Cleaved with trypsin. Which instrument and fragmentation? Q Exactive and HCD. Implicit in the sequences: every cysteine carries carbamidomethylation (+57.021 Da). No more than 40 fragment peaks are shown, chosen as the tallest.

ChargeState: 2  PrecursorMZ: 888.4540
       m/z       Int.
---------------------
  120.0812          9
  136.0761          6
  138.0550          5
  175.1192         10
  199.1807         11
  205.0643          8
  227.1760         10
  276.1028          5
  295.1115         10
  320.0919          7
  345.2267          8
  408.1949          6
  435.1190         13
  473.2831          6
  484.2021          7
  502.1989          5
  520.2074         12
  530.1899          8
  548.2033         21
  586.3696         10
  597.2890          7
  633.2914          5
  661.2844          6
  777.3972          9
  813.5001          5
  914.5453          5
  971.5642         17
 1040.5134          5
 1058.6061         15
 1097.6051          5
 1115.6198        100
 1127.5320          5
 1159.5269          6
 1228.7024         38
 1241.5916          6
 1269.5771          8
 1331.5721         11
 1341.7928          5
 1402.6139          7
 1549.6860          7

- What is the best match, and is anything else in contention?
  GM[Oxidation]DDLIGSGTNILQGLR
Confidence: very high, 99%

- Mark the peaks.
  175.1192 is y1 | 345.2267 is y3 | 473.2831 is y4 | 586.3696 is y5 | 813.5001 is y7 | 914.5453 is y8 | 971.5642 is y9 | 1058.6061 is y10 | 1115.6198 is y11 | 1228.7024 is y12 | 1341.7928 is y13 | 205.0643 is b2 | 320.0919 is b3 | 435.1190 is b4 | 548.2033 is b5 | 661.2844 is b6 | 1097.6051 is y11-H2O | 484.2021 is b5-CH4SO | 530.1899 is b5-H2O | 597.2890 is b6-CH4SO | 520.2074 is a5 | 633.2914 is a6 | 199.1807 is internal LI-CO | 227.1760 is internal LI

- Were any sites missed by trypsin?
  None present.